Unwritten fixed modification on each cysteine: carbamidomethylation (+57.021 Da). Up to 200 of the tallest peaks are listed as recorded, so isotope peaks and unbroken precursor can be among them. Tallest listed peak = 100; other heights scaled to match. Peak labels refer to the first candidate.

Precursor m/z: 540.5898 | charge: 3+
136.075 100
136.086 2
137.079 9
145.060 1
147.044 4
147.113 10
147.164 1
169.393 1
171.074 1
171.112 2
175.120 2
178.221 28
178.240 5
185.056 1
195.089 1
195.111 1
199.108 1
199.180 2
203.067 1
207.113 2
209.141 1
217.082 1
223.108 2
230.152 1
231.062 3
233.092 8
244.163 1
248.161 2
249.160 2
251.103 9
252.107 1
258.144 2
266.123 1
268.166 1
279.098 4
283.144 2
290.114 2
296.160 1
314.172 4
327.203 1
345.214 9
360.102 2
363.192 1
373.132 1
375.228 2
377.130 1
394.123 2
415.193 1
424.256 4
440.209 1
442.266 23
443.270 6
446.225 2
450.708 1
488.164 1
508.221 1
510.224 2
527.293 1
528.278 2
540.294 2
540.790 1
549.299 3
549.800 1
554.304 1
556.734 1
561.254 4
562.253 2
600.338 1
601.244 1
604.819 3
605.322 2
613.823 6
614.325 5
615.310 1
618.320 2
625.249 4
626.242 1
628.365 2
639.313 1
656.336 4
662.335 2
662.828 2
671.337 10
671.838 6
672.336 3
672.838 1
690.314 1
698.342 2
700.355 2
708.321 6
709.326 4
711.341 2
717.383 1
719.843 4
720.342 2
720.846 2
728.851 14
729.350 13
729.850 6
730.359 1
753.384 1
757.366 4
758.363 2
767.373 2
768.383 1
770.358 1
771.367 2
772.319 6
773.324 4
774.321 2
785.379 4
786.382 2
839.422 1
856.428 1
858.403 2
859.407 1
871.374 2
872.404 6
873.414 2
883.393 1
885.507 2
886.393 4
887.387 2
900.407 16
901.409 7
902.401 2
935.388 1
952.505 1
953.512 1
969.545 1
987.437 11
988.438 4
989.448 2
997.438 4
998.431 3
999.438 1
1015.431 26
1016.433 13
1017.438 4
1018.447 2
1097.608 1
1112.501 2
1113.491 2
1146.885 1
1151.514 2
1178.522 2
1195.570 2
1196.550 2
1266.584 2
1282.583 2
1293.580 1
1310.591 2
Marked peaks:
mz,ion
136.075,immonium Y
137.079,immonium Y iso1
147.113,y1+
171.112,internal PT-CO
199.108,internal PT
203.067,internal DD-CO
230.152,y2-H2O+
231.062,internal DD
248.161,y2+
251.103,a2+
252.107,a2+ iso1
279.098,b2+
296.160,internal PPT
327.203,y3-H2O+
345.214,y3+
360.102,internal DDE
394.123,b3+
415.193,internal REE
424.256,y4-H2O+
442.266,y4+
443.270,y4+ iso1
488.164,internal DDEQ
527.293,internal EQLR
528.278,internal LREE
549.299,y9++
549.800,y9++ iso1
604.819,y10-H2O++
605.322,y10-H2O++ iso1
613.823,y10++
614.325,y10++ iso1
662.335,y11-H2O++
662.828,y11-NH3++
671.337,y11++
671.838,y11++ iso1
672.336,y11++ iso2
672.838,y11++ iso3
700.355,y6+
719.843,y12-H2O++
720.342,y12-H2O++ iso1
720.846,y12-H2O++ iso2
728.851,y12++
729.350,y12++ iso1
729.850,y12++ iso2
730.359,y12++ iso3
839.422,y7-NH3+
902.401,b7-H2O+
952.505,y8-NH3+
953.512,y8-NH3+ iso1
969.545,y8+
Sequence: YDDEQLREEPPTK [0.99]
Molecular formula: C69H106N18O27; Matched intensity: 48%; Cleavage: one end was not made by the enzyme

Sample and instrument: The origin of the sample is Arabidopsis thaliana. The sample: strain: Col-0; method: IP-MS, 140 min gradient, Orbitrap. The protease used was trypsin. For these spectra the fragmentation method was HCD.